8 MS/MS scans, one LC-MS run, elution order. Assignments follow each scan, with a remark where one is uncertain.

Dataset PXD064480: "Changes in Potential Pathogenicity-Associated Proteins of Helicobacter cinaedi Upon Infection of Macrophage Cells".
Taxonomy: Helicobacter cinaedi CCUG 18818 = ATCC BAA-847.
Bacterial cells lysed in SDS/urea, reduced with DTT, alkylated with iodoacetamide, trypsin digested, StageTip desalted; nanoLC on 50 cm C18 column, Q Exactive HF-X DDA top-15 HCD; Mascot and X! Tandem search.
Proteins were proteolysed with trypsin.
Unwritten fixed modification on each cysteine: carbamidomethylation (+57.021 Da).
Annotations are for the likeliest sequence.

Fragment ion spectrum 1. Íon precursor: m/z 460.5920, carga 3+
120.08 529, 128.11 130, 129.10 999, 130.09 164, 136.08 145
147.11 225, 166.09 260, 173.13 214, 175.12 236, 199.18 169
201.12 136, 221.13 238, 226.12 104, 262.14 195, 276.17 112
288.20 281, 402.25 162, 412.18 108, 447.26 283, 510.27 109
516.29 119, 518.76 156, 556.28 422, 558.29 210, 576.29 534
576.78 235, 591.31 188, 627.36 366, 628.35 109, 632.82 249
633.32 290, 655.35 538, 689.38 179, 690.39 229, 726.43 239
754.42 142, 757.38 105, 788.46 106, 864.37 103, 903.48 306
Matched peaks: [(129.10, "y1-H2O"), (576.29, "y5"), (120.08, "immonium F"), (903.48, "y8"), (447.26, "y4"), (690.39, "b6"), (147.11, "y1"), (173.13, "a2"), (558.29, "y5-H2O"), (262.14, "y2"), (591.31, "b5"), (689.38, "y6"), (130.09, "y1-NH3"), (201.12, "b2"), (516.29, "y9++"), (788.46, "y7")]
Interpretation: VTFKDVIEGKDK via the M+1 peak
Probability correct: 0.99
Competing matches: n/a
Explained intensity: 48%
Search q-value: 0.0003
Observed mass: 1378.754 Da (M+1 peak)
Order taken from the database: V1-T2, G9-K10

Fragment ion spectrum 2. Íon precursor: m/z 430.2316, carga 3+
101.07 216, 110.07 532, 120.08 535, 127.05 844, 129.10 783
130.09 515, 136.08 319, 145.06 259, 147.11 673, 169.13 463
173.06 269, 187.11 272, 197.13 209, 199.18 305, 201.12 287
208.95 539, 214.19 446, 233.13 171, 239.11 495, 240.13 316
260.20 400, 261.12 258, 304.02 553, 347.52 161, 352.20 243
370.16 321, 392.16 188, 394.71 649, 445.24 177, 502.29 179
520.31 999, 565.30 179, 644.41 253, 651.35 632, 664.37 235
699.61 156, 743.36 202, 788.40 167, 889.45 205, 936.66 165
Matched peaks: [(520.31, "y4"), (129.10, "y1-H2O"), (147.11, "y1"), (394.71, "y6++"), (651.35, "y5"), (110.07, "immonium H"), (130.09, "y1-NH3"), (260.20, "y2"), (370.16, "int. THM"), (136.08, "immonium Y"), (173.06, "b2"), (145.06, "a2"), (352.20, "int. LTH"), (889.45, "y7"), (392.16, "int. MPY"), (445.24, "y7++")]
Interpretation: GDLLTHMPYLK via the M+1 peak
Probability correct: 0.99
Competing matches: n/a
Explained intensity: 49%
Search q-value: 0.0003
Observed mass: 1287.673 Da (M+1 peak)
Order taken from the database: G1-D2, P8-Y9

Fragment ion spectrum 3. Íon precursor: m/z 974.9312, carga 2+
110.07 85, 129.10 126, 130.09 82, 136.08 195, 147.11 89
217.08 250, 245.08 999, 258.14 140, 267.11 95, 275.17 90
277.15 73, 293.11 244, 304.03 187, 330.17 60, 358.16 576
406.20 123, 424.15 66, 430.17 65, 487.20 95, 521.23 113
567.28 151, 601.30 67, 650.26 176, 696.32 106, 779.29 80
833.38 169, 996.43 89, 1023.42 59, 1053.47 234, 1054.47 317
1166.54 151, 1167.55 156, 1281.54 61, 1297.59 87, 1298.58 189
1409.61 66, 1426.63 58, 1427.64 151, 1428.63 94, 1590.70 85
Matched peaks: [(245.08, "b2"), (358.16, "b3"), (217.08, "a2"), (293.11, "int. YE"), (1053.47, "y8"), (136.08, "immonium Y"), (650.26, "b5"), (833.38, "y6"), (1167.55, "y9 isotope"), (1166.54, "y9"), (567.28, "y4"), (1427.64, "y11 isotope"), (258.14, "y2-NH3"), (129.10, "y1-H2O"), (406.20, "int. ELY"), (521.23, "b4"), (696.32, "y5"), (267.11, "int. HE"), (487.20, "int. GYHE"), (275.17, "y2"), (147.11, "y1"), (996.43, "y7"), (1297.59, "y10"), (110.07, "immonium H"), (130.09, "y1-NH3"), (277.15, "int. LY"), (1409.61, "y11-NH3"), (424.15, "int. YEM"), (430.17, "int. YHE"), (330.17, "a3"), (1426.63, "y11")]
Interpretation: DELYEMLGYHEYEQK via the M+2 peak
Probability correct: 0.99
Competing matches: n/a
Explained intensity: 82%
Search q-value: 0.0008
Observed mass: 1947.848 Da (M+2 peak)
Order taken from the database: D1-E2, Y12-E13

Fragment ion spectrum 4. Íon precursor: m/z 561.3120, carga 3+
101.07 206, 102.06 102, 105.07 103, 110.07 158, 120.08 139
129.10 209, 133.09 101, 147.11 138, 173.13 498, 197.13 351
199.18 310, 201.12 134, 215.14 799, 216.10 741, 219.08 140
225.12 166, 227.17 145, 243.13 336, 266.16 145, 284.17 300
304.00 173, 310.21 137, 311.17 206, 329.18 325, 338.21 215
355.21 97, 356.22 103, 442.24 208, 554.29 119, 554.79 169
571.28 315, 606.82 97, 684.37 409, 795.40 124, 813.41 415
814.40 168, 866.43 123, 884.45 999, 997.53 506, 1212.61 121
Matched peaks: [(884.45, "y8"), (215.14, "a2"), (216.10, "int. SQ"), (997.53, "y9"), (173.13, "int. LS-CO"), (813.41, "y7"), (684.37, "y6"), (243.13, "b2"), (329.18, "int. LSQ"), (571.28, "y5"), (199.18, "int. LI-CO"), (284.17, "y2"), (338.21, "b3-H2O"), (129.10, "y1-H2O"), (442.24, "y4"), (101.07, "immonium Q"), (311.17, "int. LSQ-H2O"), (554.79, "y10-NH3++"), (225.12, "b2-H2O"), (110.07, "immonium H"), (266.16, "y2-H2O"), (227.17, "int. LI"), (147.11, "y1"), (201.12, "int. LS"), (795.40, "y7-H2O"), (866.43, "y8-H2O"), (1212.61, "y11"), (554.29, "y10-H2O++"), (356.22, "b3"), (102.06, "a1"), (355.21, "y3"), (606.82, "y11++")]
Interpretation: ELILSQIAELESAHK via the M+1 peak
Probability correct: 0.99
Competing matches: n/a
Explained intensity: 87%
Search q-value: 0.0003
Observed mass: 1680.914 Da (M+1 peak)
Order taken from the database: E1-L2, S5-Q6

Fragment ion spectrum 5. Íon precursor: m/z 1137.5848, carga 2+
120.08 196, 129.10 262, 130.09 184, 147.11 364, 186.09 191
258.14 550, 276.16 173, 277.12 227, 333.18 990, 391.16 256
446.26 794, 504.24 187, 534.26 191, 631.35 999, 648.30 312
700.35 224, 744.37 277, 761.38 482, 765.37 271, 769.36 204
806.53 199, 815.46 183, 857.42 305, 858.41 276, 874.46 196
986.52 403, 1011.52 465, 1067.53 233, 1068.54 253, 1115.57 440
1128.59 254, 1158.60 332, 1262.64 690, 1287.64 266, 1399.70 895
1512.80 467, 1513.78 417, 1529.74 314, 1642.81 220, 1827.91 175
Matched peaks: [(631.35, "y6"), (333.18, "y3"), (1399.70, "y13"), (446.26, "y4"), (1262.64, "y12"), (258.14, "b3"), (761.38, "b7"), (1512.80, "y14"), (1011.52, "b9"), (1115.57, "y11"), (986.52, "y10"), (147.11, "y1"), (1158.60, "b10"), (1529.74, "b14"), (648.30, "b6"), (765.37, "b14++"), (1287.64, "b11"), (129.10, "y1-H2O"), (391.16, "int. FEN"), (1128.59, "prec-NH3++"), (277.12, "int. FE"), (700.35, "y13++"), (1642.81, "b15"), (874.46, "b8"), (120.08, "immonium F"), (534.26, "b5"), (186.09, "int. NA"), (504.24, "int. IFEN"), (130.09, "y1-NH3"), (815.46, "y8"), (1827.91, "b17"), (276.16, "y2")]
Interpretation: SGIFENILHFEGNAIGQIGEK via the M+1 peak
Probability correct: 0.99
Competing matches: n/a
Explained intensity: 85%
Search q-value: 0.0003
Observed mass: 2273.155 Da (M+1 peak)
Order taken from the database: S1-I3, F4-E5, G12-N13, G16-Q17

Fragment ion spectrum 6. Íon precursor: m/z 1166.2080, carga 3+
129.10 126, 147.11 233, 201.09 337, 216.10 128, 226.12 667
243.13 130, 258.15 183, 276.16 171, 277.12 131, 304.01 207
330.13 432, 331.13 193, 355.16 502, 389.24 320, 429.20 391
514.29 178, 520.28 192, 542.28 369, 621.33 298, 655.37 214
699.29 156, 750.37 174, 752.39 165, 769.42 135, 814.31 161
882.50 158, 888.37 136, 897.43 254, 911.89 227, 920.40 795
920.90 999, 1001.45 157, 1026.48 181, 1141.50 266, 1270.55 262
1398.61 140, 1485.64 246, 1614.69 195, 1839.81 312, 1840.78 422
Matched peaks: [(920.90, "y15++ isotope"), (920.40, "y15++"), (226.12, "int. PQ"), (355.16, "int. PQE"), (330.13, "b3"), (429.20, "b4"), (542.28, "b5"), (201.09, "b2"), (389.24, "y3"), (1839.81, "y15"), (621.33, "y5"), (1141.50, "y9"), (1270.55, "y10"), (897.43, "y7"), (1485.64, "y12"), (147.11, "y1"), (911.89, "y15-NH3++"), (655.37, "b6"), (1614.69, "y13"), (331.13, "int. DSQ"), (520.28, "y4"), (258.15, "y2-H2O"), (1026.48, "y8"), (514.29, "a5"), (750.37, "y6"), (276.16, "y2"), (752.39, "b7-NH3"), (882.50, "b8"), (699.29, "int. PQESQE"), (1398.61, "y11"), (769.42, "b7"), (277.12, "int. EF"), (243.13, "int. LE"), (216.10, "int. SQ"), (129.10, "y1-H2O")]
Interpretation: AEEVLLNLDSQDSQIPQESQEDEFETMLEK via the M+2 peak
Probability correct: 0.98
Competing matches: n/a
Explained intensity: 90%
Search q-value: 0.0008
Observed mass: 3495.602 Da (M+2 peak)
Order taken from the database: A1-E2, D9-I15, P16-Q17

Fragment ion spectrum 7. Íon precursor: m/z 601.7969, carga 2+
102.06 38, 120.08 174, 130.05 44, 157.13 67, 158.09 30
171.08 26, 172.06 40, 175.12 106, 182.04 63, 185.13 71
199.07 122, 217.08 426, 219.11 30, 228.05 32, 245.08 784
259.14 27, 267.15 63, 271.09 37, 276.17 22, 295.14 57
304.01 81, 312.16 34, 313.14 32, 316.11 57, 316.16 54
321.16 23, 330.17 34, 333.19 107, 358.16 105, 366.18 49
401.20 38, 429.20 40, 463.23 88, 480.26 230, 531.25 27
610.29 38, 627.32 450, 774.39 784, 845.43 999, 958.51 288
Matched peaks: [(845.43, "y7"), (245.08, "b2"), (774.39, "y6"), (627.32, "y5"), (217.08, "a2"), (958.51, "y8"), (480.26, "y4"), (120.08, "immonium F"), (333.19, "y3"), (175.12, "y1"), (358.16, "b3"), (463.23, "y4-NH3"), (185.13, "int. IA"), (157.13, "int. IA-CO"), (267.15, "int. FF-CO"), (295.14, "int. FF"), (316.16, "y3-NH3"), (366.18, "int. AFF"), (429.20, "b4"), (102.06, "immonium E"), (401.20, "a4"), (610.29, "y5-NH3"), (330.17, "a3"), (228.05, "b2-NH3"), (219.11, "int. AF"), (158.09, "y1-NH3"), (259.14, "y2-NH3"), (276.17, "y2")]
Interpretation: N[+0.9840]EIAFFFGTR
Probability correct: 0.95
Competing matches: n/a
Explained intensity: 90%
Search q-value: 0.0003
Observed mass: 1201.579 Da
Order taken from the database: N1-E2

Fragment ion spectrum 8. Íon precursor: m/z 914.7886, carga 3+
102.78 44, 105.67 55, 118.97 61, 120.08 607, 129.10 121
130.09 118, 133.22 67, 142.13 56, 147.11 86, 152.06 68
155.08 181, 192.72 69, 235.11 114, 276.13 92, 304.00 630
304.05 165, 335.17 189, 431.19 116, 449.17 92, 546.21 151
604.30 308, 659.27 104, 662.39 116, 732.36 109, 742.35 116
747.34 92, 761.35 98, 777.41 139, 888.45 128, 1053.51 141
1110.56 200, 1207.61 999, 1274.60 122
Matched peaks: [(1207.61, "y11"), (120.08, "immonium F"), (604.30, "y11++"), (1110.56, "y10"), (335.17, "y3"), (155.08, "int. PG"), (1053.51, "y9"), (777.41, "y7"), (888.45, "b8"), (1274.60, "b12"), (129.10, "y1-H2O"), (130.09, "y1-NH3"), (662.39, "y6"), (431.19, "int. PGFE"), (659.27, "b6-NH3"), (449.17, "b4"), (276.13, "int. QF"), (147.11, "y1")]
Interpretation: GEN[+0.9840]FNLVIGSNQFIPGFEDTLIGMK via the M+1 peak
Probability correct: 0.80
Competing matches: GENFN[+0.9840]LVIGSNQFIPGFEDTLIGMK via the M+1 peak, 0.05
Observed mass: 2741.344 Da (M+1 peak)